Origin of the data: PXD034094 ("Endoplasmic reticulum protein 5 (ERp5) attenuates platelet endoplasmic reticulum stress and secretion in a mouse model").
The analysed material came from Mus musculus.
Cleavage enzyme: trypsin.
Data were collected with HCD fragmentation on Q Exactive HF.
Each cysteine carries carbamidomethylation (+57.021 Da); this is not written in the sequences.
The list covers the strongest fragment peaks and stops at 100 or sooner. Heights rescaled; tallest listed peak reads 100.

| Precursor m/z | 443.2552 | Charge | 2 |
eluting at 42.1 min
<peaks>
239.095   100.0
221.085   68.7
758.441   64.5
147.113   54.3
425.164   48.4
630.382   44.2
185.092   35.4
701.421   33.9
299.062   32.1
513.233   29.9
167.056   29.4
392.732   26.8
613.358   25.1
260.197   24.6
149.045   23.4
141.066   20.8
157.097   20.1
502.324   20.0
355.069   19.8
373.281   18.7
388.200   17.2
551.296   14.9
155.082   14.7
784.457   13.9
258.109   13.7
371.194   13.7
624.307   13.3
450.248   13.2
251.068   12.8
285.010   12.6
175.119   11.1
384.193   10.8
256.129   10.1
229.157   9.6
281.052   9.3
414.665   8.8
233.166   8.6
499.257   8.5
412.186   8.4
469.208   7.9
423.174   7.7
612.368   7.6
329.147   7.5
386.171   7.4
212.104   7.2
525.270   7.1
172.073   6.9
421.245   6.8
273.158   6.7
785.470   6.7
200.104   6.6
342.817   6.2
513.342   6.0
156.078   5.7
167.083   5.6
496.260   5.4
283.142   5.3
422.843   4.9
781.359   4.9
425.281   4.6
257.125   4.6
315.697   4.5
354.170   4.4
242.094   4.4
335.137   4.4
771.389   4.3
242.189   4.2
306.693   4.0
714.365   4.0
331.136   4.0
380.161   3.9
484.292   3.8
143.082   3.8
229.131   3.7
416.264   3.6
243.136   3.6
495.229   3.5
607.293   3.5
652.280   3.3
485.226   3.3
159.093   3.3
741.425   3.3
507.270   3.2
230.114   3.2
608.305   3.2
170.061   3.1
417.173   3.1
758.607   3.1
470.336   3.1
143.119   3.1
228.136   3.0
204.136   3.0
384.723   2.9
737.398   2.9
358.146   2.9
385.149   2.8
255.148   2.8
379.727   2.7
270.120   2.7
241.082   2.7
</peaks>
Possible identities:
- (+26.02)-TGAQELLK 85%
PTMs: an acetaldehyde adduct on the N-terminus | Explained intensity: 36% | Backbone bonds with an ion: 7 of 7 | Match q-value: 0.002 | Protein match: Gelsolin (Gsn, P13020) | Position in protein: 614-621 | Measured neutral mass: 884.496 Da | Residues whose order the peaks leave open: none
Annotation:
147.113,y1 +K
260.197,y2 +L
373.281,y3 +L
502.324,y4 +E
630.382,y5 +Q
315.697,y5++
701.421,y6 +A
758.441,y7 +G
379.727,y7++
185.092,b2 +(+26.02)-TG
256.129,b3 +A
384.193,b4 +Q
513.233,b5 +E
612.368,y5-H2O
613.358,y5-NH3
306.693,y5-H2O++
741.425,y7-NH3
167.083,b2-H2O
608.305,b6-H2O
157.097,a2
228.136,a3
257.125,int. GAQ
329.147,int. AQE
371.194,int. QEL